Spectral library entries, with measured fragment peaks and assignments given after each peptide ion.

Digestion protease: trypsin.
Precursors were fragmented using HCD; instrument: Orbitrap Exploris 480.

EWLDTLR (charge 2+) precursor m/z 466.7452
102.0552; 97 <a1>
104.0531; 69
120.0808; 406
129.1021; 124
130.0651; 189
132.0809; 100
136.0756; 75
142.1226; 81
144.0812; 48
147.1133; 71
152.1075; 48
157.0609; 205
157.1336; 100
159.0923; 69 <imm W>
169.1337; 51
171.1134; 48
175.1189; 245 <y1>
185.1285; 86
185.1645; 103
187.0876; 82
187.1440; 272
197.1283; 421
199.1810; 46
200.1401; 46
201.1234; 74
215.1391; 171
217.1372; 99
219.1495; 66
228.1342; 43
229.1164; 66
268.1652; 125
270.1234; 355
280.1076; 87
288.1344; 232 <a2>
288.2005; 107 <y2>
298.1183; 247 <b2-H2O>
309.1795; 95 <y5^2>
316.1279; 71 <b2>
324.1792; 337
359.6965; 84
373.2092; 89
389.2512; 449 <y3>
393.7105; 40 <y6-NH3^2>
435.2719; 167
486.2669; 80 <y4-H2O>
487.2587; 51
504.2778; 970 <y4>
550.2960; 108
553.3447; 52
599.3492; 55 <y5-H2O>
605.3093; 43
617.3605; 999 <y5>
647.3517; 652
676.3459; 44
685.4077; 96
688.3939; 95
718.3884; 535
722.3722; 109
731.4451; 48
745.4104; 47
803.4405; 53 <y6>
819.4384; 301
829.4221; 58
839.4125; 53
Conf.: 99%

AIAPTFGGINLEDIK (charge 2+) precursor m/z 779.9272
120.0808; 157 <imm F>
129.1024; 196 <y1-H2O>
130.0863; 52 <y1-NH3>
136.0757; 59
141.1021; 76 <internal-AP-CO>
147.1123; 172 <y1>
155.1172; 51
157.1333; 379 <a2>
169.0970; 100 <internal-AP>
171.1122; 186 <internal-GI>
175.1187; 115
181.0968; 92 <internal-PT-H2O>
183.1492; 73
185.1283; 553 <b2>
185.1640; 73
199.1074; 225 <internal-PT>
199.1805; 132
201.1234; 52
211.1439; 94
221.1281; 76
227.1757; 155
228.1339; 92 <internal-IN>
230.1128; 266
244.1642; 107
256.1644; 129 <b3>
260.1968; 150 <y2>
270.1441; 84 <internal-APT>
300.1554; 89
326.1720; 73
327.1729; 74
328.1674; 84
329.1810; 54
426.2409; 56
454.3006; 93
504.2730; 96
553.3046; 59
573.3080; 57
595.3240; 53
617.3572; 66
652.3475; 999 <y12^2>
680.3853; 70
687.8669; 278 <y13^2>
699.3349; 66
731.3940; 166 <y6>
762.3985; 68
763.3822; 50
771.3922; 72
826.5012; 51
844.4772; 60 <y7>
901.4987; 118 <y8>
941.5079; 286
958.5188; 593 <y9>
1032.5562; 71
1044.4919; 124
1105.5889; 522 <y10>
1115.5363; 52
1130.6223; 60
1145.6161; 67
1206.6345; 286 <y11>
1216.6188; 57
1218.6211; 62
1219.6283; 74
1303.6885; 458 <y12>
1374.7209; 118 <y13>
Conf.: 99%